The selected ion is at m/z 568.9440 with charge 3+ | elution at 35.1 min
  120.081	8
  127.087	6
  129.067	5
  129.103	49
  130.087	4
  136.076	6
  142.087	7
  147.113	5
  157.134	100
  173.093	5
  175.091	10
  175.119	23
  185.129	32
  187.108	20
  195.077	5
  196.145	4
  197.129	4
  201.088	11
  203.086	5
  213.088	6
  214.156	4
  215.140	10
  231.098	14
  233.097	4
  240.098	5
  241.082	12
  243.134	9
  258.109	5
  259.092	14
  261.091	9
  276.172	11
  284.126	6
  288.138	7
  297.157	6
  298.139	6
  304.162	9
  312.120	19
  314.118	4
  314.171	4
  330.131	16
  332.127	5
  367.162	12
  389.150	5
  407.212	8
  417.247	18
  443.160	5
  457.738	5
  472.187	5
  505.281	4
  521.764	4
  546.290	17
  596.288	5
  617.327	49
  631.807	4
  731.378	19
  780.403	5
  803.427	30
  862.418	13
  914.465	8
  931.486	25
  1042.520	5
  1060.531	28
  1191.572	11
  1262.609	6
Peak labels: [(175.119, "y1 +R"), (304.162, "y2 +E"), (417.247, "y3 +L"), (546.290, "y4 +E"), (617.327, "y5 +A"), (803.427, "y6 +K(cm)"), (931.486, "y7 +Q"), (1060.531, "y8 +E"), (1191.572, "y9 +M"), (596.288, "y9^2"), (1262.609, "y10 +A"), (631.807, "y10^2"), (185.129, "b2 +AL"), (314.171, "b3 +E"), (914.465, "y7-17"), (457.738, "y7-17^2"), (1042.520, "y8-18"), (521.764, "y8-18^2"), (157.134, "a2"), (173.093, "EA-28 internal"), (175.091, "AM-28 internal"), (201.088, "EA internal"), (203.086, "AM internal"), (215.140, "LE-28 internal"), (231.098, "EE-28 internal"), (233.097, "ME-28 internal"), (240.098, "EQ-18 internal"), (241.082, "EE-18 internal"), (243.134, "LE internal"), (258.109, "EQ internal"), (259.092, "EE internal"), (261.091, "ME internal"), (312.120, "EEA-18 internal"), (314.118, "EAM-18 internal"), (330.131, "EEA internal"), (332.127, "EAM internal"), (389.150, "MEQ internal")]
Best match: ALEEAMEQK(cm)AELER
Estimated probability: 75%
Lower-ranked matches: none
Observed mass: 1703.810 Da

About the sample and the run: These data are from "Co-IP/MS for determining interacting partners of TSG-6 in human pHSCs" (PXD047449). Sampled organism(s): Homo sapiens. Sample conditions: material: primary hepatic stellate cells; treatment: recombinant His-tagged TSG-6; time: 2 h; extract: anti-His tag co-immunoprecipitation. Protease for the digest: trypsin. Acquisition: HCD on Orbitrap Fusion.